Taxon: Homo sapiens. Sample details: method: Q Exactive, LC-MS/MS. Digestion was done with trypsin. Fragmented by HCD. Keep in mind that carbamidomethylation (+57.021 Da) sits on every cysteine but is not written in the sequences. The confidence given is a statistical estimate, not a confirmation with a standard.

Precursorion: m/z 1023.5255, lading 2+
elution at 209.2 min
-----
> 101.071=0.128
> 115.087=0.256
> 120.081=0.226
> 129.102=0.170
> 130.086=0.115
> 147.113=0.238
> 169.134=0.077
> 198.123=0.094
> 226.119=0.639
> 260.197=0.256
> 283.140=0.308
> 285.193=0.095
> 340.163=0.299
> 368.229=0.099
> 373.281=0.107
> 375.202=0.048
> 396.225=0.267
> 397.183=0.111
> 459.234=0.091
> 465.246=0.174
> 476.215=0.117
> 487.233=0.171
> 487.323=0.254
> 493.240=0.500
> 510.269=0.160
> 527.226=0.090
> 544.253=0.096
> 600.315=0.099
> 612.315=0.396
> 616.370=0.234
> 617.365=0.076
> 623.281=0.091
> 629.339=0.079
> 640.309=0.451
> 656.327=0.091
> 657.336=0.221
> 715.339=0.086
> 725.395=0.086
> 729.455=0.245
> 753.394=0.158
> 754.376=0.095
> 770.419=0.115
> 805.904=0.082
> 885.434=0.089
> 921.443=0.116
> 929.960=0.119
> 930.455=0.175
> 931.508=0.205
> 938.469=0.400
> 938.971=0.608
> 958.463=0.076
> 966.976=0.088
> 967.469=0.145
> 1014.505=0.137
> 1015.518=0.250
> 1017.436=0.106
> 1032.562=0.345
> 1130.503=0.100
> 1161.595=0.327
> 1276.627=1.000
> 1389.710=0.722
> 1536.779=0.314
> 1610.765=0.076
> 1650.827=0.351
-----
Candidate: LGPQNFIDETSDIENLLK
Chance of being right: 99%
Other candidates: -
Modified residues: none
Molecular formula: C90H144N22O32
Share of listed intensity explained: 78%
Cleavages seen: 15 of 17
Neutral mass: 2045.036 Da
Order not fixed by the main ion series: P3-Q4, S11-D12
Matched peaks: 1276.627: y11, 1389.710: y12, 226.119: int(PQ), 938.971: y16 2+ M+1, 493.240: b5-NH3, 640.309: b6-NH3, 938.469: y16 2+, 1650.827: y14, 1032.562: y9, 1161.595: y10, 1536.779: y13, 283.140: int(GPQ), 340.163: int(PQN), 396.225: b4, 260.197: y2, 487.323: y4, 729.455: y6, 147.113: y1, 616.370: y5, 120.081: Imm-F, 657.336: b6, 931.508: y8, 930.455: y16-NH3 2+ M+1, 487.233: int(PQNF), 129.102: y1-H2O, 510.269: b5, 753.394: b7-NH3, 101.071: Imm-Q, 929.960: y16-NH3 2+, 130.086: y1-NH3, 770.419: b7, 397.183: int(GPQN), 373.281: y3, 368.229: a4, 600.315: int(PQNFI), 198.123: int(PQ-CO), 966.976: y17 2+, 715.339: int(PQNFID), 629.339: a6, 958.463: y17-NH3 2+, 375.202: int(NFI)